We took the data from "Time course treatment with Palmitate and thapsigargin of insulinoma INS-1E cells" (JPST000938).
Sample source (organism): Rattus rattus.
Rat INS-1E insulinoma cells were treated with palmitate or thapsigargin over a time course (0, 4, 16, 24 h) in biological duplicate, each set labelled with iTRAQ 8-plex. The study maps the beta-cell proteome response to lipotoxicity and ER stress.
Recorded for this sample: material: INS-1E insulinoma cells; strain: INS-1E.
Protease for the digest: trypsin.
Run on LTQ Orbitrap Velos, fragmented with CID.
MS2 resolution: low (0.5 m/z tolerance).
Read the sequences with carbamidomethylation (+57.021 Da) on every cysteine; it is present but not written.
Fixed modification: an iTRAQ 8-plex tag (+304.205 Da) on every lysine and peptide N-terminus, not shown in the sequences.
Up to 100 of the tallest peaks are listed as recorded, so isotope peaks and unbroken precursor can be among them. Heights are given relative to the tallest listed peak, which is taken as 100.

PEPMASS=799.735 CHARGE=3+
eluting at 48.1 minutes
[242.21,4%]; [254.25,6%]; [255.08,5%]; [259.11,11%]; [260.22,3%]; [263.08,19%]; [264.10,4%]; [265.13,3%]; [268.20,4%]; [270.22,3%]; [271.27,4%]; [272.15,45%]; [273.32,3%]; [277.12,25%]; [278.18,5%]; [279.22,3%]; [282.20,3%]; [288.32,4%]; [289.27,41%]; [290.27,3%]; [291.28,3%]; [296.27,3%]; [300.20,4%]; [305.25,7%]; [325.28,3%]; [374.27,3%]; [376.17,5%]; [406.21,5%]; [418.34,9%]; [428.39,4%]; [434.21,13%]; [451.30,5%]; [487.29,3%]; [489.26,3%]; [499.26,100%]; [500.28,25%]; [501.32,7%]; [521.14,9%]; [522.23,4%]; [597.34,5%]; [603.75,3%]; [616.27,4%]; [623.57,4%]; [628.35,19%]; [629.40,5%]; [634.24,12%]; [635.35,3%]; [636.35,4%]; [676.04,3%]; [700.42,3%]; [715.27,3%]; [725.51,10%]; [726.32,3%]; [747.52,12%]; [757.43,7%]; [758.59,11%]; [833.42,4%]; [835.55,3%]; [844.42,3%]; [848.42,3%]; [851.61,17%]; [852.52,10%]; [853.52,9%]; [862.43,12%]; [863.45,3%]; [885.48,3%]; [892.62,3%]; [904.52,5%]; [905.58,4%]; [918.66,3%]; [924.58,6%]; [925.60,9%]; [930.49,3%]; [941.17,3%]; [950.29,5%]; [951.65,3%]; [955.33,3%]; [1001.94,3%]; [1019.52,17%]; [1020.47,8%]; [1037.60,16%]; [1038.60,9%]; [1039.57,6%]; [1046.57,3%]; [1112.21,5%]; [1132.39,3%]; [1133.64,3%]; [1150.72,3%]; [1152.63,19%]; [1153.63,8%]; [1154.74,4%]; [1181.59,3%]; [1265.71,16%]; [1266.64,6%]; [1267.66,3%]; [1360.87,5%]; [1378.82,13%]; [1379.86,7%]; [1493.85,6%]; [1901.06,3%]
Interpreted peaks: 289.27 = y2+ +NR, 499.26 = y4+ +PI, 628.35 = y5+ +E, 757.43 = y6+ +E, 904.52 = y7+ +M(ox), 1019.52 = y8+ +D, 623.57 = y10++ +IL, 434.21 = b1+ +E, 597.34 = b2+ +Y, 725.51 = b3+ +Q, 924.58 = b5+ +QA, 1037.60 = b6+ +L, 1152.63 = b7+ +D, 1265.71 = b8+ +I, 1378.82 = b9+ +L, 1493.85 = b10+ +D, 747.52 = b10++, 885.48 = b12++ +M(ox)E, 1112.21 = b16++, 271.27 = y2-H2O+, 272.15 = y2-NH3+, 835.55 = b4-H2O+, 406.21 = a1+, 500.28 = y4+ iso1, 629.40 = y5+ iso1, 726.32 = b3+ iso1, 1020.47 = y8+ iso1, 1038.60 = b6+ iso1, 1153.63 = b7+ iso1, 1266.64 = b8+ iso1, 1379.86 = b9+ iso1
Candidates, best first: {"EYQQALDILDM(ox)EEPINR": "99%"}
PTMs: oxidation on M11; Chemical formula: C96[13C]7H165N26[15N]O36S; Matched intensity: 56%; Backbone bonds with an ion: 14 of 16; Source protein: CDC16 cell division cycle 16 homolog (S. cerevisiae) (Cdc16, Q4V884)